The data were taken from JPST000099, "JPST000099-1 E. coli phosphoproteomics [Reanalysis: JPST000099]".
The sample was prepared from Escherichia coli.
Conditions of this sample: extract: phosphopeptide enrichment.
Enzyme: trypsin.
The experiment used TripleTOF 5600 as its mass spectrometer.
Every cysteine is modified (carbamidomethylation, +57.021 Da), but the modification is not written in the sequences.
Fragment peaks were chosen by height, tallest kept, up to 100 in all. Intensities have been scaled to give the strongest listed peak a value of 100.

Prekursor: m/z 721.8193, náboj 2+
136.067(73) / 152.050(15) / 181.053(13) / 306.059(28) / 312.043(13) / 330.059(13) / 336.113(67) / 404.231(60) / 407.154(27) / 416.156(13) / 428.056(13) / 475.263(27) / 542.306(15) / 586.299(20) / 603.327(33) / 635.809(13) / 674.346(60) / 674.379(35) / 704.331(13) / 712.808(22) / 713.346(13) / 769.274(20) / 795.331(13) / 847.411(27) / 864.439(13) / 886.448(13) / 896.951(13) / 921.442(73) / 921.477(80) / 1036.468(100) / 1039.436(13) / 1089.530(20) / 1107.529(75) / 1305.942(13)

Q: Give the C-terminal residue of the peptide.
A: Arginine, written R.

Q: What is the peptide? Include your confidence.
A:
1. DGYADGW[Trp->Kynurenin]AQAGTAR, probability 0.90

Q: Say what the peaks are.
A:
336.113	b3
404.231	y4
407.154	b4
475.263	y5
586.299	y6-NH3
603.327	y6
674.346	y7
712.808	prec-H2O++
769.274	b7
847.411	y8-NH3
864.439	y8
921.442	y9
1036.468	y10
1107.529	y11

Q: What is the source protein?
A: Large ribosomal subunit protein uL6 (rplF, P0AG57), residues 56 to 69.

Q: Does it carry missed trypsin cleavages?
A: No site was missed.